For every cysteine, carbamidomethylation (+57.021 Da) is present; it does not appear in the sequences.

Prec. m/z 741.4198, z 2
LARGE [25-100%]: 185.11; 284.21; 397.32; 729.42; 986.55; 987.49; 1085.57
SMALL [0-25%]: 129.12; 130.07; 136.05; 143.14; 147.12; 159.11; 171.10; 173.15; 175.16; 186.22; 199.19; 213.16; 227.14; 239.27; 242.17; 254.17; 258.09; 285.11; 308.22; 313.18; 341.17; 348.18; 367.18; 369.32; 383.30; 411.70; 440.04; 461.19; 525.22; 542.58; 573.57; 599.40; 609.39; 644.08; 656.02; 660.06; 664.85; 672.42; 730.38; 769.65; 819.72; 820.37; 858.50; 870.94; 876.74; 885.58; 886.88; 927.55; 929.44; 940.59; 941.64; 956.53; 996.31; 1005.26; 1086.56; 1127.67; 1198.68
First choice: VAILVGAEGPGLTER
Chance of being right: 99%
Modified residues: none
Elemental formula: C65H112N18O21
Precursor mass error: +0.1 ppm
Intensity explained: 40%
Cleavages seen: 9 of 14
Source protein: 23s ribosomal RNA methyltransferase (MSMEG_5687, A0R432)
Organism: Mycolicibacterium smegmatis
Measured neutral mass: 1480.825 Da
Assigned peaks: 175.16 (y1), 672.42 (y6), 729.42 (y7), 858.50 (y8), 929.44 (y9), 986.55 (y10), 1085.57 (y11), 1198.68 (y12), 171.10 (b2), 284.21 (b3), 397.32 (b4), 143.14 (a2), 369.32 (a4), 730.38 (y7 isotope), 987.49 (y10 isotope), 1086.56 (y11 isotope)

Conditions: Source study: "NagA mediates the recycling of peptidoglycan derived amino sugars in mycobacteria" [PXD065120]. Derived from Mycolicibacterium smegmatis. Sample conditions: material: whole cells; medium: Middlebrook 7H9; time: mid-exponential phase (OD600 0.8); genotype: wild type. The protease here was trypsin. The spectra were recorded on Orbitrap Fusion. Fragments were measured at unit resolution, so match them within 0.5 m/z.